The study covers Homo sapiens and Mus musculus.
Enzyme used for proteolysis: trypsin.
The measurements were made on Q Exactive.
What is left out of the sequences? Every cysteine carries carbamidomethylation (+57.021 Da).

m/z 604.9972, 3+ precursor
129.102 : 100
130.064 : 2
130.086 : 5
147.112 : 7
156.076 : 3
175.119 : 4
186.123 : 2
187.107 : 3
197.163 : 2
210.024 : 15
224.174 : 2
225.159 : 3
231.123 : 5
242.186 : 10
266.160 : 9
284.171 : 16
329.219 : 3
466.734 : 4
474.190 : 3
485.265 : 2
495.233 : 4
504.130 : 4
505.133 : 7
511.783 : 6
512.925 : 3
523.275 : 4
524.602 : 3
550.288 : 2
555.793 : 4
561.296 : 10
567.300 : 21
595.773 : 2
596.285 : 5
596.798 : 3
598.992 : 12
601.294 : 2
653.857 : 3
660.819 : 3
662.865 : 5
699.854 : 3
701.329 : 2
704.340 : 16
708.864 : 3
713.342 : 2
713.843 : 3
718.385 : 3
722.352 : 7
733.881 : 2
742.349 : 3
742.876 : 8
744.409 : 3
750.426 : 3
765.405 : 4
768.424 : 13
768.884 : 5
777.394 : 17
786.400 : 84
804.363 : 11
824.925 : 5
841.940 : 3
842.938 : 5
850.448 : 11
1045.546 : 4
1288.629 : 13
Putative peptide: IKSCTLARDPTTGKHK
Match confidence: high
Alternatives: none close
Monoisotopic mass: 1811.9676 Da | Mass error: +1.2 ppm | Intensity explained: 65% | Bond coverage: 7 of 15 | Measured neutral mass: 1811.970 Da | Residues whose order the peaks leave open: T5-D9, P10-K14
Ion assignments: y1 at 147.112 | y2 at 284.171 | y12++ at 662.865 | y13++ at 742.876 | y14++ at 786.400 | y14+++ at 524.602 | y15++ at 850.448 | y15+++ at 567.300 | b2 at 242.186 | b3 at 329.219 | b9 at 1045.546 | b9++ at 523.275 | b14++ at 765.405 | y1-H2O at 129.102 | y1-NH3 at 130.086 | y2-H2O at 266.160 | y7-H2O at 750.426 | y12-H2O++ at 653.857 | y13-H2O++ at 733.881 | y14-H2O++ at 777.394 | y15-NH3++ at 841.940 | b2-H2O at 224.174 | b2-NH3 at 225.159 | b15-H2O++ at 824.925 | prec-H2O+++ at 598.992 | int(GK) at 186.123